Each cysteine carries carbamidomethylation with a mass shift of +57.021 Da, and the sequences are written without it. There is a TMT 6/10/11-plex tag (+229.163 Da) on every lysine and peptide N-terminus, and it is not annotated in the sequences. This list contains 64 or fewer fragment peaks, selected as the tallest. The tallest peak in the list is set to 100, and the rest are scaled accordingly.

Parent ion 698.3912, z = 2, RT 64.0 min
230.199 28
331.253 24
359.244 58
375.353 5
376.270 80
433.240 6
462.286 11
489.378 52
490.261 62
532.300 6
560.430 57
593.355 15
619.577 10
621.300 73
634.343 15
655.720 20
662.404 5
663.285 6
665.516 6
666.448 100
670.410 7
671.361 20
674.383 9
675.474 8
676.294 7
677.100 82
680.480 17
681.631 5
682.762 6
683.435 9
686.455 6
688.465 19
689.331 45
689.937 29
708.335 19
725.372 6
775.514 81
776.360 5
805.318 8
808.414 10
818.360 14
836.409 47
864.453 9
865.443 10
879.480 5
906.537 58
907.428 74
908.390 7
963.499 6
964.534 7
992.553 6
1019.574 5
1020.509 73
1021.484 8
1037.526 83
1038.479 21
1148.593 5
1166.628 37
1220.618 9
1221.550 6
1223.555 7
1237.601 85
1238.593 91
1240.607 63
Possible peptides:
1. EMMSQALK (prob. 99%)
Modified residues: only the fixed ones
Elemental formula: C54[13C]8H108N12[15N]2O17S2
Precursor mass error: +0.8 ppm
Matched intensity: 40%
From protein: Protein C-ets-1 (ETS1, P14921)
Protein positions: 43-50
Protein's organism: Homo sapiens
Neutral mass: 1394.768 Da
Order taken from the database: E1-M2
Peak assignments: y1 = 376.270 | y2 = 489.378 | y4 = 688.465 | y5 = 775.514 | y6 = 906.537 | b2 = 490.261 | b3 = 621.300 | b4 = 708.335 | b5 = 836.409 | b6 = 907.428 | b7 = 1020.509 | y1-NH3 = 359.244 | y7-H2O = 1019.574 | b5-H2O = 818.360

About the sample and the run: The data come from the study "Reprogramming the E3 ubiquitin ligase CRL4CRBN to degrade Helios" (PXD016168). The biological material was derived from Homo sapiens. The sample: run type: fraction series; strain: Jurkat; material: cells; health: T-cell acute lymphoblastic leukemia cell line; time: 4 hours; tmt channels: vehicle (DMSO) x3, ALV1 1 µM, ALV2 1 µM; fraction: 5. Protease for the digest: trypsin. The fragmentation method was CID, and the measurements were made on Orbitrap Fusion Lumos.